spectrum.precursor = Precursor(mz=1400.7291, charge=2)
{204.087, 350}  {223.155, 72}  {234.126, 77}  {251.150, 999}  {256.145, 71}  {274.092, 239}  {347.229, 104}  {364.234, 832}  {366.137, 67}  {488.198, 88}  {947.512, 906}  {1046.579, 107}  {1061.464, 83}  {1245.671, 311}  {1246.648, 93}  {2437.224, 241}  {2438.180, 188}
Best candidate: LHIPWSYEDSLTIAQVPSSTDISLK
Reliability: fairly high, 90%
Modifications: none | Precursor error: +3.8 ppm | Explained intensity: 76% | Cleavages seen: 6 of 24 | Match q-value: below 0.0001 | Precursor neutral mass: 2799.444 Da | Order not fixed by the main ion series: L1-H2, P4-I13, A14-Q15, P17-I22, S23-K25
Marked peaks: b2 = 251.150 | y9 = 947.512 | b3 = 364.234 | y12 = 1245.671 | y22 = 2437.224 | y10 = 1046.579 | y3 = 347.229 | int(PSSTD) = 488.198 | a2 = 223.155

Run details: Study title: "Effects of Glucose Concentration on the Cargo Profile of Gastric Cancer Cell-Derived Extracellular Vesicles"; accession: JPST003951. The material is from Mus musculus. The sample: strain: GAN-KP gastric cancer cells; material: extracellular vesicles from conditioned medium. Peptides were produced with trypsin as the protease. Measurements were performed with Q Exactive as the instrument.